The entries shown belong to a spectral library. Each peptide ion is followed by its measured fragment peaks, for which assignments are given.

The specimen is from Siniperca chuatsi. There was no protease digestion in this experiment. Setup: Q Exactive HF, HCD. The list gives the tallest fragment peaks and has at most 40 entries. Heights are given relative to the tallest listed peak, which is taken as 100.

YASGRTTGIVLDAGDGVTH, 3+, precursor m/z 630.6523
102.0554 9
104.0533 6
110.0717 25 Imm-H
115.0869 5
116.0708 5
120.0810 17
129.1024 100
130.0868 9
136.0758 42 Imm-Y
147.1130 13
156.0768 36 y(1)
159.0767 6 int. AS
169.1333 6
173.1285 6 int. VT-CO
185.1651 8
199.1078 5
201.1233 12 int. VT
207.1129 18 y(4)^2
209.1040 11
215.1390 8
219.1497 14
229.1183 9 int. LD
235.1076 9 b(2)
239.1140 9 y(2)-H2O
240.1360 6
247.1446 6
257.1245 35 y(2)
413.2144 12 y(4)
440.2381 14
585.2618 16 y(6)
656.2981 14 y(7)
717.9028 8
771.3265 22 y(8)
794.3765 13 b(8)
828.4206 5 y(17)^2
879.4678 12 a(9)
884.4108 10 y(9)
907.4639 30 b(9)
978.5378 9 a(10)
1006.5328 19 b(10)
Probability correct: 99%

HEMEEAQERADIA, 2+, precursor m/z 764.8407
102.0557 7 Imm-E
110.0716 100 Imm-H
129.1023 67
136.0763 6
138.0661 13
141.1025 6
159.0771 6 int. AD-CO
169.0973 8
187.0723 11 int. AD
187.1084 7
221.1039 9
226.1556 7
227.1028 7
239.1141 35 a(2)
240.1348 6
245.1140 11
246.1812 6
249.0981 27 b(2)-H2O
267.1088 98 b(2)
298.1397 5
302.8126 8
316.1102 14
380.1375 21 b(3)-H2O
398.1523 8 b(3)
527.1918 10 b(4)
545.3037 6 y(5)
610.2187 5
656.2334 7 b(5)
663.7704 40 b(11)^2
674.3480 7 y(6)
720.3197 11 b(12)^2
755.8327 9 parent-H2O^2
756.3399 10 parent-H2O^2 iso1
802.4089 7 y(7)
873.4465 15 y(8)
1002.4831 14 y(9)
1060.4297 10
1131.5304 18 y(10)
1262.5701 61 y(11)
1391.6071 30 y(12)
Probability correct: 99%